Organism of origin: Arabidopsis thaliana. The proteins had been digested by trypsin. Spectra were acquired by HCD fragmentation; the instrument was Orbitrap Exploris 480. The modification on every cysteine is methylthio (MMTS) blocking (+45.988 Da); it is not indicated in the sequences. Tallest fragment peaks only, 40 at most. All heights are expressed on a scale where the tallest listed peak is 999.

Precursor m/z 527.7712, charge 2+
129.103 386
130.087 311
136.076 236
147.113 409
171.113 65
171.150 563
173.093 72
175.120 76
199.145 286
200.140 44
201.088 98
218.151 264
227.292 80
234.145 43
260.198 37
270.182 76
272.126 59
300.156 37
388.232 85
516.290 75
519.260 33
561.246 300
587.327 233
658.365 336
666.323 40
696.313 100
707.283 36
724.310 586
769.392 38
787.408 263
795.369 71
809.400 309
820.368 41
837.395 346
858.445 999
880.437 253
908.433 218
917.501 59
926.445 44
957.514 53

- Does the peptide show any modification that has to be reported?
  No, there is none to report.

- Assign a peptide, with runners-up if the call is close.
  RMGSEYLAK
Certainty: almost certain

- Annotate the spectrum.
  147.11 is y1, 218.15 is y2, 561.25 is b5, 724.31 is b6, 837.40 is b7, 908.43 is b8, 129.10 is y1-H2O, 130.09 is y1-NH3, 200.14 is y2-H2O, 707.28 is b6-NH3, 820.37 is b7-NH3, 696.31 is a6, 809.40 is a7, 880.44 is a8, 519.26 is p-NH3^2, 136.08 is Imm-Y

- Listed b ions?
  b5, b6, b7 and b8.